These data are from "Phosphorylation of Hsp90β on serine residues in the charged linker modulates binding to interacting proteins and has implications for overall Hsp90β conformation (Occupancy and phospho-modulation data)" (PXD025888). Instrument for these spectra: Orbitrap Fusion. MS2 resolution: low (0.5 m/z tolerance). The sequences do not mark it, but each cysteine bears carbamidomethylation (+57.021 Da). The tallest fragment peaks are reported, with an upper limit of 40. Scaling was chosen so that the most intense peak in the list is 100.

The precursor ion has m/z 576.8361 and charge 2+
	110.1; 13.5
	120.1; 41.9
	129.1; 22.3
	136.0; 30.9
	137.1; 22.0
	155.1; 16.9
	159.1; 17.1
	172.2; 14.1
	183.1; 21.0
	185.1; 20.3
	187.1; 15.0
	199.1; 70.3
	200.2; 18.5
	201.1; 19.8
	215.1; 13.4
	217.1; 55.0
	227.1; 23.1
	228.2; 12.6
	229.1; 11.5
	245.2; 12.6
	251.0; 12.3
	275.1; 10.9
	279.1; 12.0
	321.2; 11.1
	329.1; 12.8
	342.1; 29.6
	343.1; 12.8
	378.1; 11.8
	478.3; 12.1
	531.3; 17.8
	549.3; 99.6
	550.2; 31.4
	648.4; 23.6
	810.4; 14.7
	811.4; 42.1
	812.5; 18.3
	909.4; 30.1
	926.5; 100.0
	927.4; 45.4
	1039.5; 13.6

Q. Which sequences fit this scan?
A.
1. LLDYVPIGPR[Label:13C(6)15N(4)] | 0.99

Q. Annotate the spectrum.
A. 185.1 (y1), 549.3 (y5), 275.1 (y5++), 648.4 (y6), 811.4 (y7), 926.5 (y8), 1039.5 (y9), 227.1 (b2), 342.1 (b3), 321.2 (y3-H2O), 531.3 (y5-H2O), 909.4 (y8-NH3), 199.1 (a2), 136.0 (Imm-Y), 550.2 (y5 13C), 812.5 (y7 13C), 927.4 (y8 13C)

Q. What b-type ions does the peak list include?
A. b2 and b3.

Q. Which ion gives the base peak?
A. The annotation at m/z 926.5 is y8, which stands for the last 8 residues (DYVPIGPR), charge 1+.